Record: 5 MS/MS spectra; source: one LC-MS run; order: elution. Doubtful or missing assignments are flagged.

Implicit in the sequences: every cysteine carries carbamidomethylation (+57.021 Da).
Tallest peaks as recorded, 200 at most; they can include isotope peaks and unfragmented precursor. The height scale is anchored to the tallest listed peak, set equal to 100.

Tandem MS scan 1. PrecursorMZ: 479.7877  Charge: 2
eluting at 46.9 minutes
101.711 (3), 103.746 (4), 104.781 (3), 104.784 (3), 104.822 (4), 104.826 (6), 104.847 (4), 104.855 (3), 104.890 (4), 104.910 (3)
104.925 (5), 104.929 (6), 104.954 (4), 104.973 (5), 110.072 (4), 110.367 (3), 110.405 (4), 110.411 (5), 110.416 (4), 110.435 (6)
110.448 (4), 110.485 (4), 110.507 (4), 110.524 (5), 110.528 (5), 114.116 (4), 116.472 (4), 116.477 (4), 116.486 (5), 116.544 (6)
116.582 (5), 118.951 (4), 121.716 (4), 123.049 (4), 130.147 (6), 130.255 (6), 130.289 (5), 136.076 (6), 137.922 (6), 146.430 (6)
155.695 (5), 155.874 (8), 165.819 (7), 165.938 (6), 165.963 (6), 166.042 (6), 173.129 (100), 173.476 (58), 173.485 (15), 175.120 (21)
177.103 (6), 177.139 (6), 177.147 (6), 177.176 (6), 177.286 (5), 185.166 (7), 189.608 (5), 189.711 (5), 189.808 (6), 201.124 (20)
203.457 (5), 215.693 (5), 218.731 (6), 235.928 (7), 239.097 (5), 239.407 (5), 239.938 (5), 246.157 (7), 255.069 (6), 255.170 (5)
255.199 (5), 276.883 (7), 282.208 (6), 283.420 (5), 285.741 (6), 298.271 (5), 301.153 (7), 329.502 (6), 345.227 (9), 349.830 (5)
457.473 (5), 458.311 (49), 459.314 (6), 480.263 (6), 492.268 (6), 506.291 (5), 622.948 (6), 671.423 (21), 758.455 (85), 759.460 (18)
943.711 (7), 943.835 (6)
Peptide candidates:
* SLSNVLVAR (99%)
Intensity explained: 42% | Taxon: Nitratidesulfovibrio vulgaris
Peak annotations:
173.129 → a_2
175.120 → y_1
201.124 → b_2
246.157 → y_2
301.153 → SNV internal
345.227 → y_3
458.311 → y_4
459.314 → y_4 M+1
671.423 → y_6
758.455 → y_7
759.460 → y_7 M+1

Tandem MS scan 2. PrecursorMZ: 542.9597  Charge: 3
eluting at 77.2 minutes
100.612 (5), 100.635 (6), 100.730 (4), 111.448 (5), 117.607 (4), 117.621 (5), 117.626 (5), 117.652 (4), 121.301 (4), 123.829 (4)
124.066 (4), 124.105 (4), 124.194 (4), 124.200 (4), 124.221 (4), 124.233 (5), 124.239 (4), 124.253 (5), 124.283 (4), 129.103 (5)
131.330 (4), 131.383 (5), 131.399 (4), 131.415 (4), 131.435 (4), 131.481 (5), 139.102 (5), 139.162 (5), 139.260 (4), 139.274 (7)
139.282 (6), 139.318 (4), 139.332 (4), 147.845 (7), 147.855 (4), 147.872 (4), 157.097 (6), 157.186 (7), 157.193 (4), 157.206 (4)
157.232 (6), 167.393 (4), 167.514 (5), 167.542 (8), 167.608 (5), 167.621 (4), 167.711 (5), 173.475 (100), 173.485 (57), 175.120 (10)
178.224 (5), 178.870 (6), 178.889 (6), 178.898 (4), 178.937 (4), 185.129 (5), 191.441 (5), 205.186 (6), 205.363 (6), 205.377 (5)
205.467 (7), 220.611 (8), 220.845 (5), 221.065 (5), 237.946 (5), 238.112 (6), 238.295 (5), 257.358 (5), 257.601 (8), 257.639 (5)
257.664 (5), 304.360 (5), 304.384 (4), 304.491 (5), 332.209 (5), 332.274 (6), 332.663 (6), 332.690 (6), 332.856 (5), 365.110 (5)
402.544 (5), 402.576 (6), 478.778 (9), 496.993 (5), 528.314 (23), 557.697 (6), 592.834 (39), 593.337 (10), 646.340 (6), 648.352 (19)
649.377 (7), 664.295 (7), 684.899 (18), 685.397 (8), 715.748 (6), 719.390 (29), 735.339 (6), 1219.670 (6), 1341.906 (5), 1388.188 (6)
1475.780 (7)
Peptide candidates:
* EEALEVLGCVRPVR (90%)
Intensity explained: 16% | Taxon: Nitratidesulfovibrio vulgaris
Peak annotations:
175.120 → y_1
478.778 → y_8++
528.314 → y_9++
592.834 → y_10++
593.337 → y_10++ M+1
649.377 → y_11++
684.899 → y_12++
685.397 → y_12++ M+1

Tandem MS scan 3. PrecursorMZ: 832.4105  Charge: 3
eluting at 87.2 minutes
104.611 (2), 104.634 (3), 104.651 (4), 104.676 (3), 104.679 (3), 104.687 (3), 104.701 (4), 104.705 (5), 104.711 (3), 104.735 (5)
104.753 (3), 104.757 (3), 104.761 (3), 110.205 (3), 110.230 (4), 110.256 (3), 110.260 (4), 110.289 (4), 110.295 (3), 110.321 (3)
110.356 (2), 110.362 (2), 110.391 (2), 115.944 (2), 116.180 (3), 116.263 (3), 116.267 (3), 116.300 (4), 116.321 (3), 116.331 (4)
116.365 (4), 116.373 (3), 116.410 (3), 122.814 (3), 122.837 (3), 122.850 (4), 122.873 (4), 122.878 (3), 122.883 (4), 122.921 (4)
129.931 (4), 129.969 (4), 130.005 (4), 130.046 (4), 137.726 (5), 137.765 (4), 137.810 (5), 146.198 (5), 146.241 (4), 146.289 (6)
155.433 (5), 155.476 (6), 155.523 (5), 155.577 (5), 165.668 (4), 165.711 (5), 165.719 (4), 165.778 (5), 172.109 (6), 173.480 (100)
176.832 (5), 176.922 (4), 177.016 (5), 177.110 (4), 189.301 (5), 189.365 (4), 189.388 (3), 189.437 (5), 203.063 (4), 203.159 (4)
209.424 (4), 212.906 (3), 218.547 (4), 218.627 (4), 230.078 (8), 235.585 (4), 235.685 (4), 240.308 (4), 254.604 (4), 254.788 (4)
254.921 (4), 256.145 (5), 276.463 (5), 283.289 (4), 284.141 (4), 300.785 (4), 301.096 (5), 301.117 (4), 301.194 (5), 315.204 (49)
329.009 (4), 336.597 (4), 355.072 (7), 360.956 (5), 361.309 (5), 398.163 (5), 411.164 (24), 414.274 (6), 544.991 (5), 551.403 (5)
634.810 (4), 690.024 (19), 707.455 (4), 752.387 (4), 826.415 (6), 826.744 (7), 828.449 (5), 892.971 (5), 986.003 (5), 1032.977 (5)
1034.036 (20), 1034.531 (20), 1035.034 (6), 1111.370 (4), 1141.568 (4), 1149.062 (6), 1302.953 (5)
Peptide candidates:
* QAGGDPWETVGDRLEQDQVVPAK (60%)
Peak annotations:
172.109 → a_2
315.204 → y_3
411.164 → b_5-H2O
414.274 → y_4
826.415 → precursor-H2O+++
826.744 → precursor-H2O+++ M+1
1032.977 → b_19-NH3++
1034.036 → y_18++
1034.531 → y_18++ M+1
1035.034 → y_18++ M+2

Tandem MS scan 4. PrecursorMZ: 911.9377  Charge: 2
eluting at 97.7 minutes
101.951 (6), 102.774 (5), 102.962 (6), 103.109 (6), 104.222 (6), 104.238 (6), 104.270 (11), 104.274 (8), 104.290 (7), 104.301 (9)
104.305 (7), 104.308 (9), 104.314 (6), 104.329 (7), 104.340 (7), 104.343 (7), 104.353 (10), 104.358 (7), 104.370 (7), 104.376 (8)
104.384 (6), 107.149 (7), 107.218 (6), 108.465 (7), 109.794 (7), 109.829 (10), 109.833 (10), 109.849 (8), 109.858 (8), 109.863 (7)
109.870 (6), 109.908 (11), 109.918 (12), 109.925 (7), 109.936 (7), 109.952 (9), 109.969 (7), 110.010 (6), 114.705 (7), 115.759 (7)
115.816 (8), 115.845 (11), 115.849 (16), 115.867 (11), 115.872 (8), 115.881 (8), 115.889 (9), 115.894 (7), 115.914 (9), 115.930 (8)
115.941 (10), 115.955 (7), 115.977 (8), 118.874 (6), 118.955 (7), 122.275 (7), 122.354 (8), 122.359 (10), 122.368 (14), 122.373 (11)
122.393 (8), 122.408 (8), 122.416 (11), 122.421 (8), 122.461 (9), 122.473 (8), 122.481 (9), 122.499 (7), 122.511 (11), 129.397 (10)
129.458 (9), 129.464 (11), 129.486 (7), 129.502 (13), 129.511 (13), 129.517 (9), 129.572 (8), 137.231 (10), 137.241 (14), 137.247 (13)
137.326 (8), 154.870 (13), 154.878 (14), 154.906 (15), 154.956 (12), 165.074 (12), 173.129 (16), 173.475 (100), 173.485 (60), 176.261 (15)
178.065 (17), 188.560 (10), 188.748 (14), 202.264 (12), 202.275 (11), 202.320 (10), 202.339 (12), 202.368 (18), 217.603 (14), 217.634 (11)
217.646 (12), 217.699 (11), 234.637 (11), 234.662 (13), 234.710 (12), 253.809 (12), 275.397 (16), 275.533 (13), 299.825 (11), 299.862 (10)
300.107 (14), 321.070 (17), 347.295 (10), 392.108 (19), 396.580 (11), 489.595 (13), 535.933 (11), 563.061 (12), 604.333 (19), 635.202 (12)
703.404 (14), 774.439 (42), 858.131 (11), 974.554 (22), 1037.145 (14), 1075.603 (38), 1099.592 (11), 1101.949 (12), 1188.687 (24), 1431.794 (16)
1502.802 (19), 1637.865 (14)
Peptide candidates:
* CCAGGELTSIAVGELTGK (90%)
Intensity explained: 14% | Taxon: Nitratidesulfovibrio vulgaris
Peak annotations:
321.070 → b_2
392.108 → b_3
604.333 → y_6
635.202 → b_6
703.404 → y_7
774.439 → y_8
974.554 → y_10
1075.603 → y_11
1188.687 → y_12
1502.802 → y_16

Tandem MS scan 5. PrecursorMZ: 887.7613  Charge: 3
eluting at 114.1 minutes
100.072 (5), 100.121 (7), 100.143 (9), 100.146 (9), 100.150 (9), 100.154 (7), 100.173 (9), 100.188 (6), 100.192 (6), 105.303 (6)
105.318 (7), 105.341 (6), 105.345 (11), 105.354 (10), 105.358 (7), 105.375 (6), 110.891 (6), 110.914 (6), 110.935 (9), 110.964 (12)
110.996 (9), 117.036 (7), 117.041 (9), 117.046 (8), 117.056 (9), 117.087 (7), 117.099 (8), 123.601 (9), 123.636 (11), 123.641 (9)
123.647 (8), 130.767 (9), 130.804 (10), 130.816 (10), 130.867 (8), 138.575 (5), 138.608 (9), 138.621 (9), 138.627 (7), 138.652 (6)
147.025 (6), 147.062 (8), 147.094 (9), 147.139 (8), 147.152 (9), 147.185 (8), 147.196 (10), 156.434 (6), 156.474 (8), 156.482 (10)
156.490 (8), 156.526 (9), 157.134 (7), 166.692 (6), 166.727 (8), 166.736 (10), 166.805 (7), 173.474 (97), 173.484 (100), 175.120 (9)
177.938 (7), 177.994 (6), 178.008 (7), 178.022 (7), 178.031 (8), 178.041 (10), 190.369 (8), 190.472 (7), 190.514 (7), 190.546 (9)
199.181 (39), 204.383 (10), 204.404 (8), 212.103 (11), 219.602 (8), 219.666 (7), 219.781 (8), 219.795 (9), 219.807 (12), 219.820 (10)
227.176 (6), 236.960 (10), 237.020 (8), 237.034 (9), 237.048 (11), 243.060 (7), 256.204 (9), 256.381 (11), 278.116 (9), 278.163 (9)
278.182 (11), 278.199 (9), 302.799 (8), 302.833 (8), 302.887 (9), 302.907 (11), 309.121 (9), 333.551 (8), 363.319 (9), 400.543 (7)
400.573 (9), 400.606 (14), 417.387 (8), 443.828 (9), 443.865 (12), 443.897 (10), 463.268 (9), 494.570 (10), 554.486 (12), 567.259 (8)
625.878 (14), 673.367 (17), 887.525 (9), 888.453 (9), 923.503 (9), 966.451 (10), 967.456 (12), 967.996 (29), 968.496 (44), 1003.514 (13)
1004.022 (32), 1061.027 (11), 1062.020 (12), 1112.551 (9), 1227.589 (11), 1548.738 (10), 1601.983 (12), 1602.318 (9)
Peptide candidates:
* NPNNTDAPDLVCEVAQHLGDNIVR (90%)
Intensity explained: 11% | Taxon: Nitratidesulfovibrio vulgaris
Peak annotations:
175.120 → y_1
212.103 → b_2
309.121 → b_3-NH3
673.367 → y_6
923.503 → y_8
967.996 → y_17++
968.496 → y_17++ M+1
1003.514 → y_18++
1061.027 → y_19++

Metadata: organism=Nitratidesulfovibrio vulgaris str. Hildenborough. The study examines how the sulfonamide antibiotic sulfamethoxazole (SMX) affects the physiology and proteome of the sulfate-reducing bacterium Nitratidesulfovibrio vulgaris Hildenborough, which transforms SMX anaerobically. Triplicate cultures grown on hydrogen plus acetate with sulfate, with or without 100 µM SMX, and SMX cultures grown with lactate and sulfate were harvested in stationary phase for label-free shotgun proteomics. Experimental condition: strain: Hildenborough DSM 644; material: whole cell pellet; treatment: no sulfamethoxazole; dose: 0 µM; medium: hydrogen, acetate, sulfate; time: day 31, late stationary phase; extract: tryptic digest of crude extract. Protease for the digest: trypsin. Note that the data were acquired on Orbitrap Fusion with HCD fragmentation.